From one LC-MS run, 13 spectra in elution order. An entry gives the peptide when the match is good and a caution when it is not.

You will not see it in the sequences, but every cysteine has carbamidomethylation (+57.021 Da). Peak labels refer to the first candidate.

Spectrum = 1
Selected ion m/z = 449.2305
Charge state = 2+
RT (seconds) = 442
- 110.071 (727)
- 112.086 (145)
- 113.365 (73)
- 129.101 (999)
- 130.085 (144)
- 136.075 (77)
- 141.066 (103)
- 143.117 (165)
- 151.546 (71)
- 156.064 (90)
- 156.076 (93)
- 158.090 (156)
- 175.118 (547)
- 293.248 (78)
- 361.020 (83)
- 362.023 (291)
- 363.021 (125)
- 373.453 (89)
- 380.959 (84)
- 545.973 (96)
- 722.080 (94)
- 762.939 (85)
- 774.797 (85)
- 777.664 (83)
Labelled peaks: -
Ranking: not identified

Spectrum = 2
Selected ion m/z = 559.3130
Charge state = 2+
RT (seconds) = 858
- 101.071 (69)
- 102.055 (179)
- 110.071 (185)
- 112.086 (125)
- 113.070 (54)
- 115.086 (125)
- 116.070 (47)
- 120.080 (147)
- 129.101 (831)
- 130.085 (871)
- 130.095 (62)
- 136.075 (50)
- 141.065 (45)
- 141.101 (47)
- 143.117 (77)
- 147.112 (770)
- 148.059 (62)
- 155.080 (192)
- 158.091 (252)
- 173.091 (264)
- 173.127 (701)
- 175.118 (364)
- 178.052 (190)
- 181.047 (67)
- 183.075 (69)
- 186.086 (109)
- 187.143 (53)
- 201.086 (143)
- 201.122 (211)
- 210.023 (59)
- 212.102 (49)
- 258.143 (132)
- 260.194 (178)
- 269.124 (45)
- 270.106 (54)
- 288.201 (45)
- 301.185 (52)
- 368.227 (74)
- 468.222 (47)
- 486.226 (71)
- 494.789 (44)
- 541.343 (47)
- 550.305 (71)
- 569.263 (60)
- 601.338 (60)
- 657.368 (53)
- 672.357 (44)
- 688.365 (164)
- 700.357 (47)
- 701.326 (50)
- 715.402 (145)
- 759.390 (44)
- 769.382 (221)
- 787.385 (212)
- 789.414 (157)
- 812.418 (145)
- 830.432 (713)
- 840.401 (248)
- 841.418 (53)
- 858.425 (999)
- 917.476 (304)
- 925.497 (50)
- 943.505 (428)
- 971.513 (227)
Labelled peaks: y1 +K at 147.112 | y2 +I at 260.194 | y9²⁺ at 494.789 | b2 +EA at 201.086 | b4 +ER at 486.226 | b6 +TI at 700.357 | b7 +S at 787.385 | b8 +A at 858.425 | b9 +I at 971.513 | y1-H2O at 129.101 | y1-NH3 at 130.085 | b2-H2O at 183.075 | b4-H2O at 468.222 | b5-H2O at 569.263 | b7-H2O at 769.382 | a1 at 102.055 | a2 at 173.091 | a7 at 759.390 | a8 at 830.432 | prec-H2O²⁺ at 550.305 | imm R-NH3 at 112.086
Ranking:
1. EAERTISAIK	strong

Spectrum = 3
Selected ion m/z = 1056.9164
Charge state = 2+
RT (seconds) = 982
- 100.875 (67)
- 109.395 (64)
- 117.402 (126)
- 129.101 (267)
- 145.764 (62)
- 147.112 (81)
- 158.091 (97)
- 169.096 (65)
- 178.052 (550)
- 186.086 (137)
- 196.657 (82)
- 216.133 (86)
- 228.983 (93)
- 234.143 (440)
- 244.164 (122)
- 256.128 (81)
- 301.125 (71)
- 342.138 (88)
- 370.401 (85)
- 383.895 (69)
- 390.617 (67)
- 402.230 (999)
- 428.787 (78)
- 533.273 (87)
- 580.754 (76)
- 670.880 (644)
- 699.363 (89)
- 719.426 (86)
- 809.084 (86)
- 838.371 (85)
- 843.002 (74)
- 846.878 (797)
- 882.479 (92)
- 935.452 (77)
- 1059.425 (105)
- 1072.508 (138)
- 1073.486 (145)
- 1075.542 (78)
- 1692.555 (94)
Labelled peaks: -
Ranking: no confident match

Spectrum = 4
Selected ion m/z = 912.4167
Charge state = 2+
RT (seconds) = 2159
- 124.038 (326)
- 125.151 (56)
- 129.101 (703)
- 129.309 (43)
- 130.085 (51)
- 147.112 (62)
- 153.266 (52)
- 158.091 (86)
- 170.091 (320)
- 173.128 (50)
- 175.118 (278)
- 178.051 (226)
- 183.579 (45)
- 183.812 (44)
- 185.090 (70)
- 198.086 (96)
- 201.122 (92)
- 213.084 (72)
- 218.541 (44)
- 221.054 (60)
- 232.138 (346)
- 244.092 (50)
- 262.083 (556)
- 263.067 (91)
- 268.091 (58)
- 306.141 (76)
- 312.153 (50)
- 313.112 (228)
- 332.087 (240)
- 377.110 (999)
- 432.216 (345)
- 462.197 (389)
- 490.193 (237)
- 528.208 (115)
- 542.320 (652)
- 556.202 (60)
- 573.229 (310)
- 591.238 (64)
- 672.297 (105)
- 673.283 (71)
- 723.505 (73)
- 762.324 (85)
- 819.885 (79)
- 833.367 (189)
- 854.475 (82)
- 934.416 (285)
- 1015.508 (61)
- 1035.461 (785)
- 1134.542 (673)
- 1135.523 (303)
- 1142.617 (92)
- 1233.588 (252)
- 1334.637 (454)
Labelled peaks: -
Ranking: unidentified

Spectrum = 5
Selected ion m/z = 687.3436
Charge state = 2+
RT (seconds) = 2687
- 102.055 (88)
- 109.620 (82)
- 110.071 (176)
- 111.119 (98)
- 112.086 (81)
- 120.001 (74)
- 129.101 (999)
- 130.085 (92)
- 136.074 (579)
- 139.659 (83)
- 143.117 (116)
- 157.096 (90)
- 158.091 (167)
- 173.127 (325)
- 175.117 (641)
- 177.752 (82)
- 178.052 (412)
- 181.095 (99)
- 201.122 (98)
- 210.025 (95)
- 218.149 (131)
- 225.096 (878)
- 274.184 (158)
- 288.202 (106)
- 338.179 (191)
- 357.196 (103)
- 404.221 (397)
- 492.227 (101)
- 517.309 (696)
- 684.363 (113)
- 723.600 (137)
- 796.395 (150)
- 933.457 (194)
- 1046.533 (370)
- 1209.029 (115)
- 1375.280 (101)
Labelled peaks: -
Ranking: no confident match

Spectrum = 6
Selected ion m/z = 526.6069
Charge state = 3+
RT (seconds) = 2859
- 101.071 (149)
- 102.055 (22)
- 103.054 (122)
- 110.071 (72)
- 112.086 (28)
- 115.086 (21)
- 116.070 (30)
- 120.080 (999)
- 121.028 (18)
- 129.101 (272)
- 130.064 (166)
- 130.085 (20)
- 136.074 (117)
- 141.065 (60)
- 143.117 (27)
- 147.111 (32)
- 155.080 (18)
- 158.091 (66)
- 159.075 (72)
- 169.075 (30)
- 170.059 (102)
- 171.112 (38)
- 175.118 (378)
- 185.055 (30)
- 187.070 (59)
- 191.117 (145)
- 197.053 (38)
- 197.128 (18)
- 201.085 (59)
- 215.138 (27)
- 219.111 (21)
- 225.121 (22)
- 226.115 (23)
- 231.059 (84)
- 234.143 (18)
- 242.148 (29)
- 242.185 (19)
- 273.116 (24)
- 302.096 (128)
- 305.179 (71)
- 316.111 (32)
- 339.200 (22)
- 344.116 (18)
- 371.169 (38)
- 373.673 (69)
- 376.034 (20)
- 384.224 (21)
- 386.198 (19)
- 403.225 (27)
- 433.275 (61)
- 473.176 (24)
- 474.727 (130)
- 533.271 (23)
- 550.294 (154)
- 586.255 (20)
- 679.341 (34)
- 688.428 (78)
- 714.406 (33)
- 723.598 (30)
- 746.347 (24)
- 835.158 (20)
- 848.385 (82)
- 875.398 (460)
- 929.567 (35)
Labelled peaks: y1 +K at 147.111 | y3 +SA at 305.179 | y4 +K at 433.275 | y7 +AAI at 688.428 | y9 +LQ at 929.567 | b2 +FA at 219.111 | y1-H2O at 129.101 | y1-NH3 at 130.085 | a2 at 191.117 | internal ADD at 302.096 | internal DAE at 316.111 | imm Q at 101.071 | imm E at 102.055 | imm F at 120.080
Ranking:
1. FADDAELQAAIKSAK	moderate

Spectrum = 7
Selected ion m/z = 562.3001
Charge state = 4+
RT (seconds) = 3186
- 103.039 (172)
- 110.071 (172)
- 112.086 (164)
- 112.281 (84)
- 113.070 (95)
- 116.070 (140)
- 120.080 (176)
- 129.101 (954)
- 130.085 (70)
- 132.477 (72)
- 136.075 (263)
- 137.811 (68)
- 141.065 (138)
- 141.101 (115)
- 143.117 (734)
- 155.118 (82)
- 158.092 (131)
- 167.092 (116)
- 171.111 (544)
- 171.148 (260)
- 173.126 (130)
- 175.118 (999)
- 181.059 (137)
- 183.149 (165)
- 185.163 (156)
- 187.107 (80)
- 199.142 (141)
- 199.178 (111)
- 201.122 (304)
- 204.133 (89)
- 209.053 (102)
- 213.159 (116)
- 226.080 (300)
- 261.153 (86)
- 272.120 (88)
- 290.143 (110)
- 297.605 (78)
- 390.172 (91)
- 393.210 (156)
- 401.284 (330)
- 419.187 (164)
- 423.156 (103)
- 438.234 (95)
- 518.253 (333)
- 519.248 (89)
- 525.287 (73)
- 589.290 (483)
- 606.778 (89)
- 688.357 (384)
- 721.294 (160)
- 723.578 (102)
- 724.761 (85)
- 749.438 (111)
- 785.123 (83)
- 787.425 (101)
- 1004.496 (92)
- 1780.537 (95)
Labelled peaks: -
Ranking: unidentified

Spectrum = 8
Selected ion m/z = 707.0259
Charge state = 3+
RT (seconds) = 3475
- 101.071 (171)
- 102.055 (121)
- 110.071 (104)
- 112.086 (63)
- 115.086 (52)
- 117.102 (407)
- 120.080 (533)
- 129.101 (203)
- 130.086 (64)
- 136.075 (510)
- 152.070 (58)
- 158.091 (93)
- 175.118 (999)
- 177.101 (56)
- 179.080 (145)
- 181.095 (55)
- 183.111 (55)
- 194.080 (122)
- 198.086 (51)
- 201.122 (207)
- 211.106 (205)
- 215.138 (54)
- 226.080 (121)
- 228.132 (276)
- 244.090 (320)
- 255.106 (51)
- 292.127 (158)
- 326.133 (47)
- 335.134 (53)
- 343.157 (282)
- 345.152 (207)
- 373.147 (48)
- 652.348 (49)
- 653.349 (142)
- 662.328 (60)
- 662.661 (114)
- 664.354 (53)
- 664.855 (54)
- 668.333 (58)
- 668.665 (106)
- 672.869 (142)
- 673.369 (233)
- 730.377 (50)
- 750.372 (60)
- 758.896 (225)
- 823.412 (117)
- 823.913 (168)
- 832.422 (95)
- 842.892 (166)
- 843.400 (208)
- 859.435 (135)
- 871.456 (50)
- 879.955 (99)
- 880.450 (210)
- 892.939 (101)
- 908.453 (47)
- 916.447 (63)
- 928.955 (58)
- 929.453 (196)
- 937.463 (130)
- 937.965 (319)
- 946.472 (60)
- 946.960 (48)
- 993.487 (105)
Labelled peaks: y1 +R at 175.118 | y13²⁺ at 832.422 | y15²⁺ +DL at 946.472 | b2 +VQ at 228.132 | b3 +D at 343.157 | y1-NH3 at 158.091 | y10-H2O²⁺ at 672.869 | y10-NH3²⁺ at 673.369 | y11-H2O²⁺ at 730.377 | y12-H2O²⁺ at 758.896 | y13-H2O²⁺ at 823.412 | y13-NH3²⁺ at 823.913 | y14-H2O²⁺ at 879.955 | y14-NH3²⁺ at 880.450 | y15-H2O²⁺ at 937.463 | y15-NH3²⁺ at 937.965 | b2-NH3 at 211.106 | b3-NH3 at 326.133 | internal QD at 244.090 | imm Q at 101.071 | imm E at 102.055 | imm R-NH3 at 112.086 | imm Y at 136.075
Ranking:
1. VQDLEGDELLYRELRDR	weak

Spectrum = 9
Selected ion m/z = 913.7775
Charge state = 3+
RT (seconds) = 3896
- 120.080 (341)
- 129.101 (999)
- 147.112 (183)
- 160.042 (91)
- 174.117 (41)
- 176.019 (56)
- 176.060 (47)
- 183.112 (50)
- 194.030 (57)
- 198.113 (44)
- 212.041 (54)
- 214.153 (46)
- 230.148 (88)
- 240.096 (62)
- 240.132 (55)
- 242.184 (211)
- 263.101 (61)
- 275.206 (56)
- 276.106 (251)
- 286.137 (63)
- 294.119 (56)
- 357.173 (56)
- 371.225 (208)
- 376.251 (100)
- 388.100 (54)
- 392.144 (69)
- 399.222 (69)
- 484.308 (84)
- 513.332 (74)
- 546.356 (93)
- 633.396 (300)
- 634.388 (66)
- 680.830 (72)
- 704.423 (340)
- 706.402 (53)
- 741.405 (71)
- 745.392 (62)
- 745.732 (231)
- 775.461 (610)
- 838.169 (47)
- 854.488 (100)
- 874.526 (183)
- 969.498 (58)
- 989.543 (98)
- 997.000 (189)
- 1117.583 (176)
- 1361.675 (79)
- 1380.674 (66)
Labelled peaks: y1 +K at 147.112 | b2 +KI at 242.184 | b7 at 741.405 | y1-H2O at 129.101 | imm F at 120.080
Ranking:
1. KIHGASFPSTIWQDYMSDAVK(+42.01)GMK	weak
2. KIHGASFPSTIWQDYMSDAVKGMK(+42.01)	very weak
The fragments leave the site open.

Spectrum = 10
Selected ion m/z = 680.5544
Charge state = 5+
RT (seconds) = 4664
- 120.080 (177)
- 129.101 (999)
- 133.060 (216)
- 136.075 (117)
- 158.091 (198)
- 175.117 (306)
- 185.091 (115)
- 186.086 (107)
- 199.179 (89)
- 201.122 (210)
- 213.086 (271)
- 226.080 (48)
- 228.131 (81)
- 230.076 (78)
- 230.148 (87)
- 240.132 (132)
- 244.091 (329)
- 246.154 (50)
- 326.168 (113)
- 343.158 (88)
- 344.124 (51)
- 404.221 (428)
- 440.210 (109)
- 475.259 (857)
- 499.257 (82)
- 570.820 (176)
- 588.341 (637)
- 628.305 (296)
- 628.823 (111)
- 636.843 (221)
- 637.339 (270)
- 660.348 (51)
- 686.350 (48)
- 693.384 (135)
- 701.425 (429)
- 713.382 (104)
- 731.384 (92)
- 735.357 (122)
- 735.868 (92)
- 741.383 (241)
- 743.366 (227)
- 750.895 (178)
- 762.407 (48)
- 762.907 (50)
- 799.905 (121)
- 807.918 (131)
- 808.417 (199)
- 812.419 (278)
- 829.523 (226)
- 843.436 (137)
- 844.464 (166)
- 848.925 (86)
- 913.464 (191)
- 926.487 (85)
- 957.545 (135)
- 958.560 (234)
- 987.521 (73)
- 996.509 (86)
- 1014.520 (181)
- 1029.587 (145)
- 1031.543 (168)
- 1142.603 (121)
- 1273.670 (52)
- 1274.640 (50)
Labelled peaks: -
Ranking: no reliable match

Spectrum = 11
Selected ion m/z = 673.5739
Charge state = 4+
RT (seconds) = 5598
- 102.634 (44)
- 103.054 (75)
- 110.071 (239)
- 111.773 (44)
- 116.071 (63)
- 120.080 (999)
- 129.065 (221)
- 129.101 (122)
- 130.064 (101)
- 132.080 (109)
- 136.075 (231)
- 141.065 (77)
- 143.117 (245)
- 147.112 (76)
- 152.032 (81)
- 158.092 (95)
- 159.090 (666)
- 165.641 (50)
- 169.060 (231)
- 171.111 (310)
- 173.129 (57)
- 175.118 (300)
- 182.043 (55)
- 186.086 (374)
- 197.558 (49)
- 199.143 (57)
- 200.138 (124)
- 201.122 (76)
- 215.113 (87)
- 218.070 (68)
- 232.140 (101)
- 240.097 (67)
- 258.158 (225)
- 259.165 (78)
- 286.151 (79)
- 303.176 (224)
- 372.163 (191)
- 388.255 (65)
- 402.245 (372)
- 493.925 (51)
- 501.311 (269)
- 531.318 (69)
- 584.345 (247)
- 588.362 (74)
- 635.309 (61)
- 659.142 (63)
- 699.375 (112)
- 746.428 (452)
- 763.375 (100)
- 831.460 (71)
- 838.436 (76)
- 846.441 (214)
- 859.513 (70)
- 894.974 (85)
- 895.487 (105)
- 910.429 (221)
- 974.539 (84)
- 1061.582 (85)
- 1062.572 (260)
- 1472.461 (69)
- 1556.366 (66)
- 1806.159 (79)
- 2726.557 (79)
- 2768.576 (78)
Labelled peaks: y1 +R at 175.118 | y2 +G at 232.140 | y3 +A at 303.176 | y4 +V at 402.245 | y5 +V at 501.311 | y7 +DM(+15.99) at 763.375 | y8 +F at 910.429 | b2 +GQ at 186.086 | b3 +W at 372.163 | y2-NH3 at 215.113 | y3-NH3 at 286.151 | y6-CH4SO at 584.345 | y7-CH4SO at 699.375 | y8-CH4SO at 846.441 | b2-NH3 at 169.060 | a2 at 158.092 | internal AG at 129.065 | internal VA-CO at 143.117 | internal VA at 171.111 | internal VV at 199.143 | imm H at 110.071 | imm F at 120.080 | imm W at 159.090
Ranking:
1. GQWVAFPTHTELEDAVFDM(+15.99)VVAGR	strong

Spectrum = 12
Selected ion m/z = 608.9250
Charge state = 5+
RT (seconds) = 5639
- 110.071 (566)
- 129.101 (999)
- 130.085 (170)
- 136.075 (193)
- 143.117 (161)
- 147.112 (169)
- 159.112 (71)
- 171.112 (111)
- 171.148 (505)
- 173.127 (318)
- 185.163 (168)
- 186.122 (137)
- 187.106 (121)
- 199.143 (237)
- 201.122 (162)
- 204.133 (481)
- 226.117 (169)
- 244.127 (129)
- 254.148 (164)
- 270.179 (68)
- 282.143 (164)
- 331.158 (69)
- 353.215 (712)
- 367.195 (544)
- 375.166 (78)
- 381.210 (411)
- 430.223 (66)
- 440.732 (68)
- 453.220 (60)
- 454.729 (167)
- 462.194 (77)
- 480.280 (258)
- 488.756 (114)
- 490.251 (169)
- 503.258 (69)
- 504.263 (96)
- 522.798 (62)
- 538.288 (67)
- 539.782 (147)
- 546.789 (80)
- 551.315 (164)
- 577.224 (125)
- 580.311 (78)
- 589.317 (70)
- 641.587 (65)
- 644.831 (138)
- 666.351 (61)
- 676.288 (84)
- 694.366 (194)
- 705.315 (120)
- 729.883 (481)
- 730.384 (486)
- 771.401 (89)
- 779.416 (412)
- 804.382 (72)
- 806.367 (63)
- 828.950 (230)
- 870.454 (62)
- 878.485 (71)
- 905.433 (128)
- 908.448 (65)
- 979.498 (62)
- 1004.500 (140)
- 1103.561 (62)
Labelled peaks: y1 +K at 147.112 | y2 +G at 204.133 | y3 +Y at 367.195 | y5 +AL at 551.315 | y9²⁺ at 522.798 | y10²⁺ +D at 580.311 | y11²⁺ +E at 644.831 | y11³⁺ at 430.223 | y12²⁺ +V at 694.366 | y13²⁺ +A at 729.883 | y14²⁺ +V at 779.416 | y15²⁺ +V at 828.950 | y16²⁺ +V at 878.485 | b3 +(-17.03)-QGL at 282.143 | b4 +V at 381.210 | b5 +V at 480.280 | y1-H2O at 129.101 | y1-NH3 at 130.085 | y2-H2O at 186.122 | y2-NH3 at 187.106 | a3 at 254.148 | a4 at 353.215 | internal GL-CO at 143.117 | internal GL at 171.112 | internal VV-CO at 171.148 | internal TV-CO at 173.127 | internal VV at 199.143 | internal TV at 201.122 | internal DK at 244.127 | internal GLV at 270.179 | internal SDK at 331.158 | internal DKM at 375.166 | internal KMDK at 503.258 | imm H at 110.071 | imm Y at 136.075 | y13²⁺ 13C at 730.384
Ranking:
1. (-17.03)-QGLVVSDKMDKTVVVAVEDRVTHALYGK	very strong

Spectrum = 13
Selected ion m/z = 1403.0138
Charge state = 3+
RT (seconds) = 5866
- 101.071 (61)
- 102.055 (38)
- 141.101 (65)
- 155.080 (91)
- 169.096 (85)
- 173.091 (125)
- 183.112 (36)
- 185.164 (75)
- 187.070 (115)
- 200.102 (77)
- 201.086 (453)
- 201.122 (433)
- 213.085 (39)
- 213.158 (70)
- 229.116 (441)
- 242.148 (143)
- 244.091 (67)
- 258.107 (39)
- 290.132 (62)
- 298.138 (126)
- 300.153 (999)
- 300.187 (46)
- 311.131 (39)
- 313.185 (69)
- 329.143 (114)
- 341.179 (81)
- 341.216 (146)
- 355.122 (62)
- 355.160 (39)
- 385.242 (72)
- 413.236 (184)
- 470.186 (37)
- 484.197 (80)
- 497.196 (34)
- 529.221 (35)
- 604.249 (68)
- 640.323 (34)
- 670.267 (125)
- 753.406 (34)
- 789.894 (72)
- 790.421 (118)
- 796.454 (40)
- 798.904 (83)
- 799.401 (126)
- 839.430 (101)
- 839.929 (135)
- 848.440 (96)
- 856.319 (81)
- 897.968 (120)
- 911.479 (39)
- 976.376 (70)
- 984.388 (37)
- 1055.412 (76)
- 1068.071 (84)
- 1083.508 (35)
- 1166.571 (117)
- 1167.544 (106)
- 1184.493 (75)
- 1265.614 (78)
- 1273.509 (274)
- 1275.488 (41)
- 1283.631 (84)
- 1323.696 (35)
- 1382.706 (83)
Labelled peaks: -
Ranking: no peptide assigned

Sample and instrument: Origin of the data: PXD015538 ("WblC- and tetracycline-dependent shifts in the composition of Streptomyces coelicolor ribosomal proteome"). Origin (species): Streptomyces coelicolor A3(2). The sample: strain: A3(2); material: 70S ribosome fraction; genotype: wild type; treatment: untreated. Cleaved with trypsin. Instrument used: Q Exactive. Fragmentation used: HCD.